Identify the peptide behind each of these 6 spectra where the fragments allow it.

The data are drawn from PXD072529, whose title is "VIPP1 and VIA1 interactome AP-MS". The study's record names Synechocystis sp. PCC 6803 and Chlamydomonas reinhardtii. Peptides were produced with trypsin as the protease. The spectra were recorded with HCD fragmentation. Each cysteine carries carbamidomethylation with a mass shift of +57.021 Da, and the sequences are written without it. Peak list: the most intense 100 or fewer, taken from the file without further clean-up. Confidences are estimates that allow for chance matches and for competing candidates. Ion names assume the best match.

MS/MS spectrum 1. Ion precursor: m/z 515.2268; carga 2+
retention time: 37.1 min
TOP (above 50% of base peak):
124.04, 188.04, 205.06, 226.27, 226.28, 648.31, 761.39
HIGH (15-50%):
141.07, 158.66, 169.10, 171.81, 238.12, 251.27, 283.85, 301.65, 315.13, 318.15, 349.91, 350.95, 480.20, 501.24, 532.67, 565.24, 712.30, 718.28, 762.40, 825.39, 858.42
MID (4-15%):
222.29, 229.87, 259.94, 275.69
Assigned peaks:
y4	565.24
y5 +F	712.30
y6 +I	825.39
b2 +GM(+15.99)	205.06
b3 +I	318.15
y4-CH4SO	501.24
y5-CH4SO	648.31
y6-CH4SO	761.39
b2-CH4SO	141.07
y6-CH4SO 13C	762.40
Potential peptides:
1. GM(+15.99)IFNEM(+15.99)R (low)

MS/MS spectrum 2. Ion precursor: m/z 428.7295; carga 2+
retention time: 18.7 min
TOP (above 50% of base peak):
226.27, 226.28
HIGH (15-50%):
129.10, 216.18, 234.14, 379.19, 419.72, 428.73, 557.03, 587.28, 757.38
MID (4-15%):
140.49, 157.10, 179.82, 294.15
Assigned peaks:
y2 +SK	234.14
y5 +HSE	587.28
y5++	294.15
y7 +GL	757.38
y7++	379.19
b2 +VG	157.10
a2	129.10
precursor-H2O++	419.72
precursor++	428.73
Potential peptides:
1. VGLHSESK (medium)

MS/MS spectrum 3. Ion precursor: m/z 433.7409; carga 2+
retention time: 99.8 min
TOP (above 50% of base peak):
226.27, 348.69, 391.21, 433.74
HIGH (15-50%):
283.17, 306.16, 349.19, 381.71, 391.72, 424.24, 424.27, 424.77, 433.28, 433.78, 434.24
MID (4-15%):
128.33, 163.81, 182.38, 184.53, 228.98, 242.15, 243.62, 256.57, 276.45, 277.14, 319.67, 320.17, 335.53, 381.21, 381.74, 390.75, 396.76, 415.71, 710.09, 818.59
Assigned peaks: no ion series assigned
Potential peptides: none found

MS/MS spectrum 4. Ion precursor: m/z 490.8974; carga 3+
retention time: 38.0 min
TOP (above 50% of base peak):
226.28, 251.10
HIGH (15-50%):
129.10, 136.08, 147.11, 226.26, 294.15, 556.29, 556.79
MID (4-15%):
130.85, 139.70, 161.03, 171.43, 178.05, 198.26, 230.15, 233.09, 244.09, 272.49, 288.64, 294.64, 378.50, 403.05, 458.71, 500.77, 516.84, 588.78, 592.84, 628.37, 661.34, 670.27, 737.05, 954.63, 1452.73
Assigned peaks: no ion series assigned
Potential peptides: unidentified

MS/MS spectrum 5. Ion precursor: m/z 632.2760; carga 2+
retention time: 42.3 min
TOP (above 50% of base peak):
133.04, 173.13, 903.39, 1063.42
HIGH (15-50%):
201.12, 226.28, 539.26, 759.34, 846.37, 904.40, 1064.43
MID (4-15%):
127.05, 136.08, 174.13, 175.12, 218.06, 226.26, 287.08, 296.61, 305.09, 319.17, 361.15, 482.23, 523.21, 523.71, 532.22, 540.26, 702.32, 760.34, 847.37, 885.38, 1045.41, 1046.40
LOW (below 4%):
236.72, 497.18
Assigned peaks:
y1 +R	175.12
y4 +YNS	539.26
y5 +Y	702.32
y6 +G	759.34
y8 +SG	903.39
b4	361.15
y8-H2O	885.38
Imm-Y	136.08
y4 13C	540.26
y6 13C	760.34
y8 13C	904.40
Potential peptides:
1. MAGTSGGYYNSR (medium)
2. MAGTGSGYYNSR (very low)

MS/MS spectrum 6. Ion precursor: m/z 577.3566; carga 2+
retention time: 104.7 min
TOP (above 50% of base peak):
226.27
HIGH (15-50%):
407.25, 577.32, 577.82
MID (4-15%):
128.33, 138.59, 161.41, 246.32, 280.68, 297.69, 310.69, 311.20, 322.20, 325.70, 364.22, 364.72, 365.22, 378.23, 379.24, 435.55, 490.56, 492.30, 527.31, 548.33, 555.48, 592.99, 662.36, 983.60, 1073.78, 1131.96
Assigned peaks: no ion series assigned
Potential peptides: unidentified